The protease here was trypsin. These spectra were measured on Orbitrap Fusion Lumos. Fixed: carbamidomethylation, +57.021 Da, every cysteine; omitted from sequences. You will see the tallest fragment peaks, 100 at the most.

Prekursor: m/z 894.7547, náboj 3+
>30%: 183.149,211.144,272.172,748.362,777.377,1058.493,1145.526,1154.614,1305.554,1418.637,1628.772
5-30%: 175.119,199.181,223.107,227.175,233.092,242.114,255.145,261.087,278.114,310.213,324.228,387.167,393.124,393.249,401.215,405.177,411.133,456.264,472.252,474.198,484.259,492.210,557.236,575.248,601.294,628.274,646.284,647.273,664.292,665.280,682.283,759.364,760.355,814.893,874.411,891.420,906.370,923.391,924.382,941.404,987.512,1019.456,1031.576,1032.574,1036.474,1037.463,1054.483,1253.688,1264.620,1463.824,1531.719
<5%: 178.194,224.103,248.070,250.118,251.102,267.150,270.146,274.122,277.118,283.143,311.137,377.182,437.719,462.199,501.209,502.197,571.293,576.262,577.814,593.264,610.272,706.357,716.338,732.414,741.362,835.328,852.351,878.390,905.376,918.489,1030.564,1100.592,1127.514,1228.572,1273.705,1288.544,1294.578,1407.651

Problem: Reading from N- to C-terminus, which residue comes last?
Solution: R, arginine.

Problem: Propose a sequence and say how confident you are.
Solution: {"YNPGSYSTAIPLLCSYFFEAEPR": "firm"}

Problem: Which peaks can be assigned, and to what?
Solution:
| m/z | ion |
|---|---|
| 175.119 | y1 |
| 183.149 | IP-CO internal |
| 199.181 | LL-CO internal |
| 211.144 | IP internal |
| 223.107 | SY-CO internal |
| 224.103 | PGS-H2O internal |
| 227.175 | LL internal |
| 233.092 | SY-H2O internal |
| 242.114 | PGS internal |
| 248.070 | CS internal |
| 250.118 | a2 |
| 251.102 | SY internal |
| 255.145 | y2-NH3 |
| 261.087 | b2-NH3 |
| 272.172 | y2 |
| 274.122 | LC internal |
| 277.118 | FE internal |
| 278.114 | b2 |
| 283.143 | YF-CO internal |
| 311.137 | YF internal |
| 324.228 | IPL internal |
| 393.124 | CSY-H2O internal |
| 401.215 | y3 |
| 405.177 | PGSY internal |
| 411.133 | CSY internal |
| 472.252 | y4 |
| 484.259 | PLLC internal |
| 492.210 | PGSYS internal |
| 501.209 | b5-H2O |
| 502.197 | b5-NH3 |
| 571.293 | PLLCS internal |
| 601.294 | y5 |
| 682.283 | b6 |
| 748.362 | y6 |
| 814.893 | y13²⁺ |
| 852.351 | b8-H2O |
| 923.391 | b9-H2O |
| 924.382 | b9-NH3 |
| 941.404 | b9 |
| 1036.474 | b10-H2O |
| 1037.463 | b10-NH3 |
| 1054.483 | b10 |
| 1058.493 | y8 |
| 1127.514 | y9-H2O |
| 1145.526 | y9 |
| 1264.620 | b12 |
| 1305.554 | y10 |
| 1418.637 | y11 |
| 1531.719 | y12 |
| 1628.772 | y13 |